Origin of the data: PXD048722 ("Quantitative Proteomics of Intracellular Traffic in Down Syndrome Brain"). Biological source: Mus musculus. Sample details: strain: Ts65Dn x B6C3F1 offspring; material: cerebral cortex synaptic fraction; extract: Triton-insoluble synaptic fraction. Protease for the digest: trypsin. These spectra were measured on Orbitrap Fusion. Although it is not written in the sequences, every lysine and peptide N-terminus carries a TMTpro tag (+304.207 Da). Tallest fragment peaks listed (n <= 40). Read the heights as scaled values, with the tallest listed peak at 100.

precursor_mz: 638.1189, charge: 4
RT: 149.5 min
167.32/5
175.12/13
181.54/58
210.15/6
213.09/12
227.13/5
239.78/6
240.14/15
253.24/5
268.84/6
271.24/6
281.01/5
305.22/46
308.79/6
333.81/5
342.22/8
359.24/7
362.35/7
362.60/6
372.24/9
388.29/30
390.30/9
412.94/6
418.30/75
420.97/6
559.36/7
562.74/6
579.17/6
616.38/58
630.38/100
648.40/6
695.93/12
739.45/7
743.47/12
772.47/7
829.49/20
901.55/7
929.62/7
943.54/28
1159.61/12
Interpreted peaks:
| m/z | ion |
|---|---|
| 175.12 | y1 +R |
| 359.24 | y3 +LA |
| 559.36 | y5 +SL |
| 616.38 | y6 +G |
| 772.47 | y8 +GV |
| 829.49 | y9 +G |
| 943.54 | y10 +N |
| 1159.61 | y12 +SE |
| 418.30 | b1 +I |
| 630.38 | b3 +PD |
| 743.47 | b4 +I |
| 695.93 | b7 2+ +SQK |
| 739.45 | b8 2+ +S |
| 342.22 | y3-NH3 |
| 390.30 | a1 |
| 213.09 | int. PD |
| 648.40 | int. SQK |
| 305.22 | intact tag |
Suggested sequence: IPDISQKSENGGVGSLLAR, probability 99%
PTMs: only the fixed ones | Molecular formula: C98[13C]14H191N27[15N]4O35 | Precursor error: -0.2 ppm | Share of listed intensity explained: 67% | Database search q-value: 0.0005 | Source protein: SH3-containing GRB2-like protein 3-interacting protein 1 (Sgip1, Q8VD37) | Position in protein: 734-752 | Taxon: Mus musculus